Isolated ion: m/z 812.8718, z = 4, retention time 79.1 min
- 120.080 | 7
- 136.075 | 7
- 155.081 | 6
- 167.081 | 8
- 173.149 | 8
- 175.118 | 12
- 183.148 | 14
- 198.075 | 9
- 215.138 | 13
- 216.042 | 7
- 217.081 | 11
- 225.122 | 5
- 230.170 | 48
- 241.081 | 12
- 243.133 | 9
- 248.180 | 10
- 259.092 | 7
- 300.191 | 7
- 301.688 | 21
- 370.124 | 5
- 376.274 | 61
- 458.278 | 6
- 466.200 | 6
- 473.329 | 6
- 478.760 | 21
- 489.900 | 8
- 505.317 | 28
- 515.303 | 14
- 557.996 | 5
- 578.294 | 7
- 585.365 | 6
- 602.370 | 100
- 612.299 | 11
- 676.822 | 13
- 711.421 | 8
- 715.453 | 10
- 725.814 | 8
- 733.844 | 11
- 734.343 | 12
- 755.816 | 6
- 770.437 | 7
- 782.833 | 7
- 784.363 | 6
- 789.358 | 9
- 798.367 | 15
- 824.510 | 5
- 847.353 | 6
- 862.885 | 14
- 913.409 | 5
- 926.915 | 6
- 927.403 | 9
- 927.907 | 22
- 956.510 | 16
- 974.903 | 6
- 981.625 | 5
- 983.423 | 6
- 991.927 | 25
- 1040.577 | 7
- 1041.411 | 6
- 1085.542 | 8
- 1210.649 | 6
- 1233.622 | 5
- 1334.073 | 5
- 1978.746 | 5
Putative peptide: (+229.16)-RAQGQADES(+79.97)S(+79.97)ENEEEEIELIPEK(+229.16), 0.99
PTMs: a TMT 6/10/11-plex tag on the N-terminus, phosphorylation on S9, phosphorylation on S10 and a TMT 6/10/11-plex tag on K23 | Molecular formula: C123[13C]8H214N32[15N]2O57P2 | Error: +0.1 ppm | Share of listed intensity explained: 44% | Cleavages seen: 8 of 22 | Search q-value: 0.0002 | Source protein: Jerky protein homolog-like (JRKL, Q9Y4A0) | Location: 452-474 | Measured neutral mass: 3247.458 Da | Residues whose order the peaks leave open: R1-Q3, G4-Q5, A6-D7, S9-L19
Fragment assignments: y(1) 376.27, y(2) 505.32, y(3) 602.37, y(3)++ 301.69, y(4) 715.45, b(3) 585.37, b(5) 770.44, b(7) 956.51, b(7)++ 478.76, b(8) 1085.54, b(11)-H3PO4++ 725.81, b(12)-H3PO4++ 782.83, b(13)-H3PO4++ 847.35, intact tag 230.17

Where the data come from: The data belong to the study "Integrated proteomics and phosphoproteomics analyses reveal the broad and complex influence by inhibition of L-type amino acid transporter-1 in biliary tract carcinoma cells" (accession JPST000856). The sample was sourced from Homo sapiens. Sample details: strain: HuCCT1; material: biliary tract cancer cells; extract: IMAC phosphopeptide enrichment. Digestion enzyme: trypsin. Measurements were performed with Q Exactive as the instrument.